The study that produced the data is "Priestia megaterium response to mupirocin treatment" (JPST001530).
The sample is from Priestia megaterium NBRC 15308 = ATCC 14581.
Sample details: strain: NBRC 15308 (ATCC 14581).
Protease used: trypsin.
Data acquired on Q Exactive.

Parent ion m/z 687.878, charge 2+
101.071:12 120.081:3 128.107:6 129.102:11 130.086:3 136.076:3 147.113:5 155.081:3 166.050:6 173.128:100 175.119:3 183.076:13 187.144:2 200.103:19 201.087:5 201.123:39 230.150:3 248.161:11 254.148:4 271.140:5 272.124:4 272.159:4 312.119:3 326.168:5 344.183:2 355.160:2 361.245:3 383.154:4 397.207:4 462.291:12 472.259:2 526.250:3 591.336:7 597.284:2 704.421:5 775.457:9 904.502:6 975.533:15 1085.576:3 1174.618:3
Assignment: TVAQAEALETITK
Match confidence: 99%
Could also be: none in contention
Modified residues: none
Matched intensity: 87%
Bond coverage: 11 of 12
Source protein: Adenylate kinase (adk, A0A0B6AEB3)
Protein positions: 89-101
Order not shown by the fragments: T1-V2
Marked peaks:
101.071 12 Imm-Q
120.081 3 unknown
128.107 6 unknown
129.102 11 y(1)-H2O
130.086 3 y(1)-NH3
136.076 3 unknown
147.113 5 y(1)
155.081 3 unknown
166.050 6 unknown
173.128 100 a(2)
175.119 3 unknown
183.076 13 AE-H2O internal
187.144 2 unknown
200.103 19 AQ internal
201.087 5 AE internal
201.123 39 b(2)
230.150 3 y(2)-H2O
248.161 11 y(2)
254.148 4 b(3)-H2O
271.140 5 AQA internal
272.124 4 AEA internal
272.159 4 b(3)
312.119 3 unknown
326.168 5 LET-H2O internal
344.183 2 LET internal
355.160 2 unknown
361.245 3 y(3)
383.154 4 unknown
397.207 4 unknown
462.291 12 y(4)
472.259 2 unknown
526.250 3 unknown
591.336 7 y(5)
597.284 2 unknown
704.421 5 y(6)
775.457 9 y(7)
904.502 6 y(8)
975.533 15 y(9)
1085.576 3 y(10)-H2O
1174.618 3 y(11)